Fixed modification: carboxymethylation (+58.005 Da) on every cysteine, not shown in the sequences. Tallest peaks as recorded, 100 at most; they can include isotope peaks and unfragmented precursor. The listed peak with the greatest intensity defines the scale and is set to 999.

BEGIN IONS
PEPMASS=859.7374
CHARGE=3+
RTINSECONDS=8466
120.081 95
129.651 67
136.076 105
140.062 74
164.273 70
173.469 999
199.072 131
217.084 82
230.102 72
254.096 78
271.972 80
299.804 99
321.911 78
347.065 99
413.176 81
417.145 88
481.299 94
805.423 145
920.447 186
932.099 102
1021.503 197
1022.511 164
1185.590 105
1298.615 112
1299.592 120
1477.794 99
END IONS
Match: ESSEDSFLSAIINYTN[Deamidated]SSTVHFK (low, 60%)
Observed mass: 2576.190 Da
Marked peaks: 805.423 y7; 920.447 y8; 1021.503 y9; 1298.615 y11; 217.084 b2; 199.072 b2-H2O; 120.081 imm(F); 136.076 imm(Y); 1022.511 y9 isotope

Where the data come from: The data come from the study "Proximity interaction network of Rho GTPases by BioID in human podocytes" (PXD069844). Organism(s): Homo sapiens. The sample: material: immortalized podocytes, streptavidin pulldown; treatment: BioID bait Rac1; genotype: nucleotide-free mutant. Cleavage enzyme: trypsin. Instrument for these spectra: Orbitrap Fusion.